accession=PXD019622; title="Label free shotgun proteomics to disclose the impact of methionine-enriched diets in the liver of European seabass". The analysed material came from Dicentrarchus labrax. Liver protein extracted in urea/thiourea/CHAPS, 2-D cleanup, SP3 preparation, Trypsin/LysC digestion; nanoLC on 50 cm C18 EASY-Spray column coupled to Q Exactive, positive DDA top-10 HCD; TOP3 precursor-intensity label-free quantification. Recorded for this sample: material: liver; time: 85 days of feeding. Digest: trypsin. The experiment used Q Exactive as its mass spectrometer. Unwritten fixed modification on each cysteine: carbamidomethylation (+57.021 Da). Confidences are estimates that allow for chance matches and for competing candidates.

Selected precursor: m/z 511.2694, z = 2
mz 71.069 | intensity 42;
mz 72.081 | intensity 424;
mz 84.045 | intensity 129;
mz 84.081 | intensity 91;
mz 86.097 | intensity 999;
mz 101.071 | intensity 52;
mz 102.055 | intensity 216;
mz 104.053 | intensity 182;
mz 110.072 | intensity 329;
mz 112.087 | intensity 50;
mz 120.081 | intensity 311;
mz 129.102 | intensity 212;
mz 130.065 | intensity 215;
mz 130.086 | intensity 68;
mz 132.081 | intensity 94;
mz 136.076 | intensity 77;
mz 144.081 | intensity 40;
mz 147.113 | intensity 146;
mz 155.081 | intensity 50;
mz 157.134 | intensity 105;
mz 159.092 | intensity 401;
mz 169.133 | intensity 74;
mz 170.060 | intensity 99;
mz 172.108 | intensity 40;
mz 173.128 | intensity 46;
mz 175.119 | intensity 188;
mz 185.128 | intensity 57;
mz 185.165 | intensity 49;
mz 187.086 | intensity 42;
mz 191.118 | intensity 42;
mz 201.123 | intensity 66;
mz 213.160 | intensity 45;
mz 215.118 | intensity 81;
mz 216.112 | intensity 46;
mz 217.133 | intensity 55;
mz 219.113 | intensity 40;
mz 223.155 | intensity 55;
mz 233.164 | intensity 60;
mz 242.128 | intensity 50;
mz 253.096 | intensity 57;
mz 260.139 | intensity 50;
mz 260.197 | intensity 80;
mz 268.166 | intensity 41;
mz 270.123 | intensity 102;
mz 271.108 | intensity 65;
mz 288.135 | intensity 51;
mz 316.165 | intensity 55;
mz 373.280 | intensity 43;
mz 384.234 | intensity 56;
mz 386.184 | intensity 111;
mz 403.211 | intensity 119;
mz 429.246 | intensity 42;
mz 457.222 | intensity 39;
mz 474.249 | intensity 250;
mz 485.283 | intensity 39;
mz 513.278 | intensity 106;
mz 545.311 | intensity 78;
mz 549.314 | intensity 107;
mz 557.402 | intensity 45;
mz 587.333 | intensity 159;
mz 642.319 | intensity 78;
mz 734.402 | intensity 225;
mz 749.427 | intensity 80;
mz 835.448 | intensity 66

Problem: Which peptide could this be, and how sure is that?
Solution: WTFIAPMR, probability 99%

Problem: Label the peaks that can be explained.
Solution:
86.097  immonium L/I
104.053  immonium M
112.087  immonium R-NH3
120.081  immonium F
157.134  int. IA-CO
159.092  immonium W
175.119  y1
185.128  int. IA
260.139  a2
270.123  b2-H2O
288.135  b2
386.184  y3-NH3
403.211  y3
457.222  y4-NH3
474.249  y4
587.333  y5
734.402  y6
835.448  y7